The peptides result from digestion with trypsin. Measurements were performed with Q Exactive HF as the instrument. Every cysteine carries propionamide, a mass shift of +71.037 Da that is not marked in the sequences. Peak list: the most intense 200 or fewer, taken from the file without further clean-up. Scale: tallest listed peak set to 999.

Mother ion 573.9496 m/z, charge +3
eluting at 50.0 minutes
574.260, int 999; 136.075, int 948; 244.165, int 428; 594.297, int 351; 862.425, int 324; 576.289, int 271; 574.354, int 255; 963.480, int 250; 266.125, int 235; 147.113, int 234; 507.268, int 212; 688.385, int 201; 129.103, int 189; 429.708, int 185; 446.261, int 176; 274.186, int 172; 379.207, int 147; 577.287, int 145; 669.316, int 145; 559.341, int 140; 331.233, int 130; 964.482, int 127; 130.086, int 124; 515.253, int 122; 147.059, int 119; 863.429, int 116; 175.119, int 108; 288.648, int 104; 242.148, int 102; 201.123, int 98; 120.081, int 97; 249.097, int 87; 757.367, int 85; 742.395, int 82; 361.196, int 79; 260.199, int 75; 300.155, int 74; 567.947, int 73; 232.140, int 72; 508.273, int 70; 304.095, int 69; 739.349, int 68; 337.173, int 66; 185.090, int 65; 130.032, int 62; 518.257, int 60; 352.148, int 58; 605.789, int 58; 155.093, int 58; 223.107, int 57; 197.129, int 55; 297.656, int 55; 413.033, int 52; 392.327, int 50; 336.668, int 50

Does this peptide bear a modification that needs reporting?
No, none to report.

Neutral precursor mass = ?
1718.827 Da; that is (m/z − 1.00728) times 3.

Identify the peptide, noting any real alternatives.
1. HQIQSYTCEIDALK (confident)

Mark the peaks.
immonium Y = 136.08 | b5 = 594.30 | y7 = 862.43 | b5-H2O = 576.29 | y8 = 963.48 | b2 = 266.13 | y1 = 147.11 | b4 = 507.27 | y6 = 688.39 | y1-H2O = 129.10 | b7²⁺ = 429.71 | y4 = 446.26 | b3 = 379.21 | b5-H2O M+1 = 577.29 | y5 = 559.34 | y3 = 331.23 | y8 M+1 = 964.48 | y1-NH3 = 130.09 | y7 M+1 = 863.43 | b5-H2O²⁺ = 288.65 | internal-QI = 242.15 | b2-NH3 = 249.10 | b6 = 757.37 | b3-H2O = 361.20 | y2 = 260.20 | internal-IDA = 300.16 | precursor-H2O³⁺ = 567.95 | b4 M+1 = 508.27 | internal-CE = 304.10 | b6-H2O = 739.35 | internal-SYT = 352.15 | b5²⁺ = 297.66